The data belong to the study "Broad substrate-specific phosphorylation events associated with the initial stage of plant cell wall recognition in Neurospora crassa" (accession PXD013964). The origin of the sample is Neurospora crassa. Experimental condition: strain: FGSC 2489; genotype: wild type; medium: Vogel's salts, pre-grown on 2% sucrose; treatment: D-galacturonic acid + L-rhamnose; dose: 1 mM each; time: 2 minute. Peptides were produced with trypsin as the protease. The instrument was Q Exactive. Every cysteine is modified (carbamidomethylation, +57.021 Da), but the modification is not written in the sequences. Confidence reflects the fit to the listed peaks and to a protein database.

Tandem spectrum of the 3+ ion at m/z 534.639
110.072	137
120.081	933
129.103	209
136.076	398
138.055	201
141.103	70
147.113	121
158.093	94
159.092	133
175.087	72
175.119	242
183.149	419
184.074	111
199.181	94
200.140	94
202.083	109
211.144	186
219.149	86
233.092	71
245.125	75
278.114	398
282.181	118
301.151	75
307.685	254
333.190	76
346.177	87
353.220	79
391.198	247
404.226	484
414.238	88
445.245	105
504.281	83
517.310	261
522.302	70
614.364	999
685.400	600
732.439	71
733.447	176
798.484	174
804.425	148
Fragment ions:
y1: 175.119
y3: 333.190
y4: 404.226
y5: 517.310
y6: 614.364
y6++: 307.685
y7: 685.400
y8: 798.484
b2: 278.114
b3: 391.198
b4: 504.281
b7: 804.425
y1-NH3: 158.093
y2-NH3: 245.125
internal PI-CO: 183.149
internal SN: 202.083
internal PI: 211.144
internal IAP: 282.181
internal SNV: 301.151
internal APIA: 353.220
internal ISNV: 414.238
immonium Y: 136.076
Best candidate: YNIISNVIAPIAASR - very strong, 99%
Molecular formula: C72H120N20O21
Backbone bonds with an ion: 10 of 14
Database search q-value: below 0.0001
Stretches of unproven order: Y1-N2, S5-V7, A13-S14